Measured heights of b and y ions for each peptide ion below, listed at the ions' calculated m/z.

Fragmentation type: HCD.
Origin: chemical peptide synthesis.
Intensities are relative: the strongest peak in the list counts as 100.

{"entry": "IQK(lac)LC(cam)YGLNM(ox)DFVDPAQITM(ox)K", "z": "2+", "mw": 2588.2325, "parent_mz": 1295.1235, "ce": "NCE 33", "peak_list": [[147.113, 11, "y1"], [242.150, 16, "b2"], [294.148, 9, "y2"], [395.196, 32, "y3"], [442.266, 100, "b3"], [508.280, 17, "y4"], [555.350, 12, "b4"], [636.339, 16, "y5"], [804.428, 76, "y7"], [919.455, 27, "y8"], [1018.524, 9, "y9"]]}

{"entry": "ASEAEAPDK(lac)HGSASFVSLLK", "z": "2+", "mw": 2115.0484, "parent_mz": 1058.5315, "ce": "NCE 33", "peak_list": [[147.113, 100, "y1"], [159.076, 37, "b2"], [260.197, 96, "y2"], [288.119, 83, "b3"], [359.156, 44, "b4"], [373.281, 26, "y3"], [460.313, 87, "y4"], [488.199, 56, "b5"], [559.236, 27, "b6"], [779.417, 61, "y14^2+"], [971.432, 23, "b9"], [1008.572, 72, "y10"], [1108.491, 34, "b10"], [1145.631, 74, "y11"], [1345.747, 30, "y12"], [1557.827, 86, "y14"]]}

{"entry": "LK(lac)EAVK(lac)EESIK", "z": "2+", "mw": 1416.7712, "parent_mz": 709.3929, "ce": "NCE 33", "peak_list": [[147.113, 46, "y1"], [260.197, 5, "y2"], [314.207, 46, "b2"], [347.229, 14, "y3"], [443.250, 22, "b3"], [476.271, 13, "y4"], [514.287, 6, "b4"], [605.314, 13, "y5"], [652.851, 6, "y10^2+"], [805.430, 33, "y6"], [813.472, 2, "b6"], [904.499, 22, "y7"], [975.536, 49, "y8"], [1104.578, 100, "y9"], [1304.694, 9, "y10"]]}

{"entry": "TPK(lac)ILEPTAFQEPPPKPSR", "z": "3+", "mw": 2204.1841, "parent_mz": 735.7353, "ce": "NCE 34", "peak_list": [[175.119, 14, "y1"], [199.108, 5, "b2"], [292.679, 3, "y5^2+"], [341.206, 22, "y6^2+"], [359.204, 9, "y3"], [389.732, 40, "y7^2+"], [399.224, 12, "b3"], [487.299, 2, "y4"], [512.308, 15, "b4"], [584.352, 15, "y5"], [591.817, 3, "y10^2+"], [625.392, 8, "b5"], [627.336, 2, "y11^2+"], [681.404, 27, "y6"], [726.386, 19, "y13^2+"], [754.435, 21, "b6"], [778.457, 100, "y7"], [847.449, 5, "y15^2+"], [907.500, 11, "y8"], [952.535, 2, "b8"], [1023.572, 11, "b9"], [1035.558, 7, "y9"], [1170.641, 5, "b10"], [1182.627, 4, "y10"], [1253.664, 3, "y11"], [1451.764, 5, "y13"]]}

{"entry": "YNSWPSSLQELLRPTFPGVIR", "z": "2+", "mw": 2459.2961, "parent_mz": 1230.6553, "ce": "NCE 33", "peak_list": [[175.119, 100, "y1"], [278.114, 34, "b2"], [365.146, 33, "b3"], [541.346, 20, "y5"], [886.515, 51, "y8"]]}

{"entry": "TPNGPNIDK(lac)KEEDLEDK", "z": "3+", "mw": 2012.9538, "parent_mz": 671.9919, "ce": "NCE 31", "peak_list": [[147.113, 100, "y1"], [199.108, 42, "b2"], [262.140, 44, "y2"], [370.172, 11, "b4"], [391.182, 10, "y3"], [439.193, 1, "y7^2+"], [503.240, 3, "y8^2+"], [504.266, 20, "y4"], [581.268, 6, "b6"], [603.298, 13, "y9^2+"], [619.293, 13, "y5"], [660.812, 1, "y10^2+"], [694.352, 5, "b7"], [717.354, 9, "y11^2+"], [748.336, 14, "y6"], [755.855, 4, "b13^2+"], [809.379, 2, "b8"], [822.902, 9, "y13^2+"], [851.413, 37, "y14^2+"], [877.379, 23, "y7"], [908.434, 31, "y15^2+"], [934.431, 2, "b16^2+"], [1005.474, 73, "y8"], [1137.590, 1, "b10"], [1205.590, 3, "y9"], [1320.617, 2, "y10"]]}

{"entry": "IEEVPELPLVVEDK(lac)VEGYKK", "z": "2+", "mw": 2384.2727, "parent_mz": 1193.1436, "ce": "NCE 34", "peak_list": [[147.113, 5, "y1"], [243.134, 100, "b2"], [372.177, 89, "b3"], [471.245, 14, "b4"], [495.293, 11, "y4"], [624.335, 14, "y5"], [723.404, 8, "y6"], [788.435, 6, "y13^2+"], [923.520, 12, "y7"], [1038.547, 15, "y8"], [1167.589, 10, "y9"], [1266.658, 28, "y10"], [1365.726, 9, "y11"], [1575.863, 49, "y13"], [1915.042, 14, "y16"]]}

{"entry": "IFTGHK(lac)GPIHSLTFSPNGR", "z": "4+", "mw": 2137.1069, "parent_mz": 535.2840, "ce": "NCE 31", "peak_list": [[175.119, 51, "y1"], [222.122, 38, "y4^2+"], [232.140, 6, "y2"], [261.160, 10, "b2"], [265.638, 1, "y5^2+"], [304.164, 14, "b8^3+"], [339.172, 1, "y6^2+"], [346.183, 28, "y3"], [362.207, 5, "b3"], [443.236, 100, "y4"], [455.743, 10, "b8^2+"], [530.268, 35, "y5"], [558.283, 16, "y10^2+"], [580.814, 15, "b10^2+"], [624.330, 15, "b11^2+"], [626.659, 4, "y17^3+"], [663.352, 10, "y12^2+"], [675.682, 13, "y18^3+"], [677.337, 30, "y6"], [691.862, 11, "y13^2+"], [731.396, 12, "b13^2+"], [756.404, 2, "b6"], [778.384, 21, "y7"], [791.920, 8, "y14^2+"], [804.930, 4, "b14^2+"], [888.961, 1, "y16^2+"], [891.468, 8, "y8"], [910.478, 6, "b8"], [939.484, 7, "y17^2+"], [978.500, 21, "y9"], [1023.562, 4, "b9"], [1160.621, 1, "b10"], [1382.718, 4, "y13"]]}

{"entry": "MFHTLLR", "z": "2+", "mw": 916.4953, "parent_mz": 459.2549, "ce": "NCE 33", "peak_list": [[175.119, 50, "y1"], [279.116, 4, "b2"], [288.203, 9, "y2"], [320.200, 62, "y5^2+"], [393.735, 13, "y6^2+"], [401.287, 22, "y3"], [416.175, 11, "b3"], [502.335, 100, "y4"], [639.394, 74, "y5"], [786.462, 24, "y6"]]}